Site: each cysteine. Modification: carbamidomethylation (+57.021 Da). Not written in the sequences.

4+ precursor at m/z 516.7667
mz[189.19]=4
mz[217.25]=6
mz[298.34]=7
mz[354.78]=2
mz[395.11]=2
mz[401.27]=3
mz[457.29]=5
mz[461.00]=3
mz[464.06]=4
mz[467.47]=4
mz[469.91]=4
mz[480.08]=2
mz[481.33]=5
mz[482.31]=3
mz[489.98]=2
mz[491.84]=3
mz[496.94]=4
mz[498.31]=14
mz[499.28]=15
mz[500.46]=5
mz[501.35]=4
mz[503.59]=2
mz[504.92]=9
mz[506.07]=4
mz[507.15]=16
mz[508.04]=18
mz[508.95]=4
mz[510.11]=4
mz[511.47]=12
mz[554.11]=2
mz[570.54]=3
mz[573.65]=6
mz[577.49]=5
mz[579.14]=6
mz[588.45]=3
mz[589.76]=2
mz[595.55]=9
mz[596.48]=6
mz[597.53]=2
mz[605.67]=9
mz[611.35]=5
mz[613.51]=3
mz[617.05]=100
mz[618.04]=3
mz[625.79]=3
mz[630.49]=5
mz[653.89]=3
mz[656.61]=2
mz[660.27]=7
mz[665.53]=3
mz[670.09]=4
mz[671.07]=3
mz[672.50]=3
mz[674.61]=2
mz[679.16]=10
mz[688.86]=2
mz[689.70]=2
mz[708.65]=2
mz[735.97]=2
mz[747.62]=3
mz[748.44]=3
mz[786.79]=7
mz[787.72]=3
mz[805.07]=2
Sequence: SELQIHDSWLFLPWHR, 99%
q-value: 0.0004; Neutral mass: 2063.038 Da; Order not shown by the fragments: S1-E2, L3-L10, F11-L12, W14-R16
Assigned peaks: y3 at 498.31; y4 at 595.55; y14+++ at 617.05; b2 at 217.25; b10++ at 605.67; y10++ or b11++ at 679.16

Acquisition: Sample from Selaginella moellendorffii. Recorded for this sample: run type: fraction series; material: green tissue; extract: native protein extract, size exclusion chromatography; fraction: SEC fraction 30. Digestion enzyme: trypsin. Mass spectrometer used: Orbitrap Fusion Lumos. Fragments were measured at unit resolution, so match them within 0.5 m/z.